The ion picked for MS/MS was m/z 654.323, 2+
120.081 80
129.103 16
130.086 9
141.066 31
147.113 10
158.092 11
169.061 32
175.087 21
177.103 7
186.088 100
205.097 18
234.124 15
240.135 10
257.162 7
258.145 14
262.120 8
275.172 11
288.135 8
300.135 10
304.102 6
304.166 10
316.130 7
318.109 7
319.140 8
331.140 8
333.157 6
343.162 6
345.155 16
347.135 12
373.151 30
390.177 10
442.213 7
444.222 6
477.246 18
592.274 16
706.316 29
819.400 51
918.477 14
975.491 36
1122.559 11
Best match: ANFGVLNDW[Oxidation]QK
Assignment confidence: fairly high, 90%
Other contenders: none close
Mods: oxidation on W9; Molecular formula: C59H86N16O18; Explained intensity: 83%; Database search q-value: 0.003
Identified fragments: 120.081 imm(F); 129.103 y1-H2O; 130.086 y1-NH3; 147.113 y1; 158.092 a2; 169.061 b2-NH3; 177.103 internal FG-CO; 186.088 b2; 205.097 internal FG; 234.124 internal NF-CO; 257.162 y2-H2O; 258.145 y2-NH3; 262.120 internal NF; 275.172 y2; 304.166 internal FGV; 316.130 b3-NH3; 318.109 internal DW[Oxidation]; 319.140 internal NFG; 331.140 internal W[Oxidation]Q; 333.157 b3; 343.162 internal LND; 373.151 b4-NH3; 390.177 b4; 477.246 y3; 592.274 y4; 706.316 y5; 819.400 y6; 918.477 y7; 975.491 y8; 1122.559 y9

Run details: The sample was prepared from Corallium rubrum. The study characterises the proteins of the organic matrix of the two calcite biominerals of the Mediterranean red coral, the axial skeleton and the sclerites, to understand octocoral biomineralization and its evolution. Pooled axial skeleton and sclerite material was decalcified and split into acid-soluble and acid-insoluble organic matrix fractions, each analysed once by LC-MS/MS. Recorded for this sample: material: axial skeleton; extract: soluble organic matrix (acetic acid soluble); setting: aquarium-cultured colonies, 18 °C seawater. Peptides were produced with trypsin as the protease. MS/MS acquired on Q Exactive HF.